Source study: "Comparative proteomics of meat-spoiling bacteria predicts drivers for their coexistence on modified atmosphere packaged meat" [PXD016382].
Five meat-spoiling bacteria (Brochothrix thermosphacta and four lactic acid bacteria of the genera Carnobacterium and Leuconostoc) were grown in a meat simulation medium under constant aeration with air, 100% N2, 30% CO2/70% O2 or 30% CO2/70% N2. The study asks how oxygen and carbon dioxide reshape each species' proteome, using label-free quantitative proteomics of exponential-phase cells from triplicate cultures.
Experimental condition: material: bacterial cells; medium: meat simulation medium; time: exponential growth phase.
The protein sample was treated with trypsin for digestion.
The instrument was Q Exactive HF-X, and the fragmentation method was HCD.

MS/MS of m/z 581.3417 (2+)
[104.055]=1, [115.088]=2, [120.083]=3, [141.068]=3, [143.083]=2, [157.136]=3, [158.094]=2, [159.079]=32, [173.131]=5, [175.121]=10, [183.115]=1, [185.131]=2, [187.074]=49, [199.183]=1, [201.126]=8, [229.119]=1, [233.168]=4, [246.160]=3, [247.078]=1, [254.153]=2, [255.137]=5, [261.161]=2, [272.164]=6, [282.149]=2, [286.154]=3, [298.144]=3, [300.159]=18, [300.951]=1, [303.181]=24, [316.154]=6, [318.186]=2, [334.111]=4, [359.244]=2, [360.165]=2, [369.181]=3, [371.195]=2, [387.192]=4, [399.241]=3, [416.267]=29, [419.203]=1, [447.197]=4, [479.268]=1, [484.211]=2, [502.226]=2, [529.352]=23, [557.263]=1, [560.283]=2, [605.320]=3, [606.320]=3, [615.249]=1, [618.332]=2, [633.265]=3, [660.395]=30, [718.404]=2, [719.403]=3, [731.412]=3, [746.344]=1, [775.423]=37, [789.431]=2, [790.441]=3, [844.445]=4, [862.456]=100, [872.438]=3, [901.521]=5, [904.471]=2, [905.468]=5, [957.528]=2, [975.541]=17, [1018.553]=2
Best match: LFGLINIESR, 0.90
Molecular formula: C53H88N14O15
Calculated monoisotopic mass: 1160.6554 Da
Precursor mass error: +11.6 ppm
Backbone bonds with an ion: 5 of 9
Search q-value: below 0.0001
Precursor neutral mass: 1160.669 Da
Peaks accounted for: 175.121 [y1+] | 901.521 [y8+] | 233.168 [a2+] | 120.083 [Imm-F] | 731.412 [y6+] | 318.186 [b3+] | 618.332 [y5+] | 158.094 [y1-NH3+] | 261.161 [b2+]
Looks chimeric with: DALSDMILGAR, charge 2, m/z 581.31; its peaks: 187.074 [b2+] | 246.160 [y2+] | 300.159 [b3+] | 303.181 [y3+] | 387.192 [b4+] | 416.267 [y4+] | 529.352 [y5+] | 633.265 [b6+] | 660.395 [y6+] | 746.344 [b7+] | 775.423 [y7+] | 862.456 [y8+] | 975.541 [y9+]